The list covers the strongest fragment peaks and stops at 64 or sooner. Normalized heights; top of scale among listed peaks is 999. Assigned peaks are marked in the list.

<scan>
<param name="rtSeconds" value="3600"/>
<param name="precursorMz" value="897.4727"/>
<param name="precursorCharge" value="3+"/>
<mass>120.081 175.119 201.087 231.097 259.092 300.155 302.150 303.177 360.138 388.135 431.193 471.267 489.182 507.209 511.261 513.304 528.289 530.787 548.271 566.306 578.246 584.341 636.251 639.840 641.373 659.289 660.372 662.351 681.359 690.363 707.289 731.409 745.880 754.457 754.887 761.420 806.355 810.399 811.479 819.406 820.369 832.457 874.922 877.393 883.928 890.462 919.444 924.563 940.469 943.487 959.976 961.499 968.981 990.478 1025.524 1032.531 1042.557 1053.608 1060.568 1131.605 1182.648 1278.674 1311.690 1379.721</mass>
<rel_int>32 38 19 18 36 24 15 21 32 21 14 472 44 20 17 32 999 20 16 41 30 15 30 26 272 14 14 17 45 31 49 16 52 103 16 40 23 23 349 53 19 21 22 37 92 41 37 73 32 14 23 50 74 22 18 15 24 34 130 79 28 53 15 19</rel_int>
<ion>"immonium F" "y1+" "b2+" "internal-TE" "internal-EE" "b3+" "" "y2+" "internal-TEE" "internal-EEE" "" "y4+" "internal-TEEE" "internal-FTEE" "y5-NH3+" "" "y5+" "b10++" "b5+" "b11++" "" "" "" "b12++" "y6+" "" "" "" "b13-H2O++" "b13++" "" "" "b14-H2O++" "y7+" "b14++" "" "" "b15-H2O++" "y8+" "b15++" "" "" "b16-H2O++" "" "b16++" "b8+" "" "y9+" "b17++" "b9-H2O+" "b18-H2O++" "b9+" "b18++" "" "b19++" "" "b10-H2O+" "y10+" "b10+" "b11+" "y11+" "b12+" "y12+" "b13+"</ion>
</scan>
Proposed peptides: {"EAVTFKDVAVAFTEEELGLLGPAQR": "99%"}
Modifications: none
Molecular formula: C121H192N30O39
Precursor error: -0.0 ppm
Measured neutral mass: 2689.396 Da

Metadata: The sample: run type: standard. Ion dissociation was performed by HCD. The sample consists of synthetic peptides.